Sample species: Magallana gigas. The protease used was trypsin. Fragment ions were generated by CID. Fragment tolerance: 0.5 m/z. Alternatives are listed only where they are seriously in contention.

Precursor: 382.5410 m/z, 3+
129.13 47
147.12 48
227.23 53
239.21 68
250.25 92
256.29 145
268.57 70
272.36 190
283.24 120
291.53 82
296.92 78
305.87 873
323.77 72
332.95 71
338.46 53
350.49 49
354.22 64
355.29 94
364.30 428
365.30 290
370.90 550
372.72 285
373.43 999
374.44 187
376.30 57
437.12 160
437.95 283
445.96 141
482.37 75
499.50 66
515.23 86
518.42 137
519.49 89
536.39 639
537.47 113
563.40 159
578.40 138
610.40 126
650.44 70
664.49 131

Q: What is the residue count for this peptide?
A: It has 9 residues.

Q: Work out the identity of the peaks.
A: b2-NH3 = 239.21, b2 = 256.29, y2 = 272.36, b5-H2O^2 = 296.92, b5^2 = 305.87, y5-H2O^2 = 323.77, y5^2 = 332.95, y3-H2O = 355.29, y3 = 373.43, y3 M+1 = 374.44, b7^2 = 437.95, y7^2 = 445.96, b4 = 482.37, y4 = 536.39, y4 M+1 = 537.47, b5 = 610.40, y5 = 664.49

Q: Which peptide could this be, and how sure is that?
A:
1. VRPEQYTPR, probability 0.99

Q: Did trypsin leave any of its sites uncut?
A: Zero.

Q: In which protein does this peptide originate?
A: Actin-modulator (A0A8W8M5G4), residues 159 to 167; number of other genes with the same peptide: 1.